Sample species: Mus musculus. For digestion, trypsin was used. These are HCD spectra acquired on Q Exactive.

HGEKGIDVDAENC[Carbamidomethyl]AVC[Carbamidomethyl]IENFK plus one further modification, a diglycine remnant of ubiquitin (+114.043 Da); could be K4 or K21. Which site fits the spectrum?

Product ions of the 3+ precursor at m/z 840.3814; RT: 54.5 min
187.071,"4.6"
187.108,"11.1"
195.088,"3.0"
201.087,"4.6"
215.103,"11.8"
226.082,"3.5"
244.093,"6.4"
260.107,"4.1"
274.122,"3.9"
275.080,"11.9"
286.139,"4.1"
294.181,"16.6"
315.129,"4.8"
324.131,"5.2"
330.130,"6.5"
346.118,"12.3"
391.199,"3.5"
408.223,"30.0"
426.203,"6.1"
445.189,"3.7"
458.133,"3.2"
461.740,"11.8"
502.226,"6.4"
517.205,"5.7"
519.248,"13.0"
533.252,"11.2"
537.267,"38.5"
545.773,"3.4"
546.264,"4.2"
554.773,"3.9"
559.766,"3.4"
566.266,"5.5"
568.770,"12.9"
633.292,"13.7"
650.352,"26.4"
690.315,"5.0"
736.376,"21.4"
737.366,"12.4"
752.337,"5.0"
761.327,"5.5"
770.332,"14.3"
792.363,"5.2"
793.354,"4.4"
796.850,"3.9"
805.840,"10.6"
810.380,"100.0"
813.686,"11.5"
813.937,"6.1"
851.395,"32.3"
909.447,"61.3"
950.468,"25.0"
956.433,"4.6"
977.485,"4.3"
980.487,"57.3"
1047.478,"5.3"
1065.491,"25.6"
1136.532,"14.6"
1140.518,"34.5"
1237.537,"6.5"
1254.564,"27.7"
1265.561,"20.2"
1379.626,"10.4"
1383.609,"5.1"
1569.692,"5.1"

What is seen for y6 at 810.380, y7 at 909.447 and y8 at 980.487 fits K4 and does not fit K21. Answer: K4 (HGEK[GG]GIDVDAENC[Carbamidomethyl]AVC[Carbamidomethyl]IENFK).

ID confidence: 99%
Explained peaks: 187.07 is int(GE), 187.11 is int(DV-CO), 195.09 is b2, 201.09 is int(AE), 215.10 is int(DV), 226.08 is int(EN-H2O), 244.09 is int(EN), 260.11 is int(VC[Carbamidomethyl]), 274.12 is int(C[Carbamidomethyl]I), 275.08 is int(NC[Carbamidomethyl]), 286.14 is int(GID), 294.18 is y2, 315.13 is int(AEN), 324.13 is b3, 330.13 is int(DVD), 346.12 is int(NC[Carbamidomethyl]A), 391.20 is y3-NH3, 408.22 is y3, 426.20 is b7 2+, 445.19 is int(NC[Carbamidomethyl]AV), 517.21 is int(C[Carbamidomethyl]IEN), 519.25 is y4-H2O, 533.25 is b9 2+, 537.27 is y4, 559.77 is b10-H2O 2+, 566.27 is b4, 568.77 is b10 2+, 633.29 is b11 2+, 650.35 is y5, 690.32 is b12 2+, 736.38 is b6, 761.33 is b13-H2O 2+, 770.33 is b13 2+, 792.36 is y6-H2O, 793.35 is y6-NH3, 796.85 is b14-H2O 2+, 805.84 is b14 2+, 810.38 is y6, 851.40 is b7, 909.45 is y7, 950.47 is b8, 980.49 is y8, 1047.48 is b9-H2O, 1065.49 is b9, 1136.53 is b10, 1140.52 is y9, 1237.54 is y10-NH3, 1254.56 is y10, 1265.56 is b11, 1379.63 is b12, 1383.61 is y11, 1569.69 is y13